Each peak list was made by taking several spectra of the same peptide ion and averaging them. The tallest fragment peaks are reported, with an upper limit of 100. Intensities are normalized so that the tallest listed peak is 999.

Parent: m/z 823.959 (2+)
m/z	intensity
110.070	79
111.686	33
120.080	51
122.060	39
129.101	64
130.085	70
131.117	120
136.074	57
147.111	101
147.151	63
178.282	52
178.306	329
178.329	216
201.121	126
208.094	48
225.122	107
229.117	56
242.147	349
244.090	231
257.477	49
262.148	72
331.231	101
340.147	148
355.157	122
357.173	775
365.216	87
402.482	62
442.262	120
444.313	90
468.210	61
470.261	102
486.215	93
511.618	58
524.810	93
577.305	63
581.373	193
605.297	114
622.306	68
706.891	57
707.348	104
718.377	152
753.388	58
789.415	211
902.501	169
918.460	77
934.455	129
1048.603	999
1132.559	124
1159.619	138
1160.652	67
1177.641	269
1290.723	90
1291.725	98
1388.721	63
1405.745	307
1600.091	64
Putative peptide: IQDIEPEQIHLAIK
How sure: confident, 99%
Next best: none
Molecular formula: C74H123N19O23 | Theoretical neutral mass: 1645.9039 Da | Source protein: PhoH-like protein (ybeZ, P0A9K3) | Protein positions: 77-90 | Protein's organism: Escherichia coli
Peaks accounted for: 147.111 is y1 | 331.231 is y3 | 444.313 is y4 | 581.373 is y5 | 1048.603 is y9 | 524.810 is y9^2 | 1177.641 is y10 | 1290.723 is y11 | 1405.745 is y12 | 242.147 is b2 | 357.173 is b3 | 470.261 is b4 | 129.101 is y1-H2O | 130.085 is y1-NH3 | 1159.619 is y10-H2O | 1388.721 is y12-NH3 | 225.122 is b2-NH3 | 340.147 is b3-NH3 | 442.262 is a4 | 201.121 is int DI-CO | 229.117 is int DI | 244.090 is int QD | 355.157 is int PEQ | 486.215 is int QDIE | 605.297 is int PEQIH | 718.377 is int PEQIHL | 110.070 is H immonium | 1291.725 is y11 13C

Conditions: The sample analysed here came from Escherichia coli. The peptide ions were fragmented by HCD.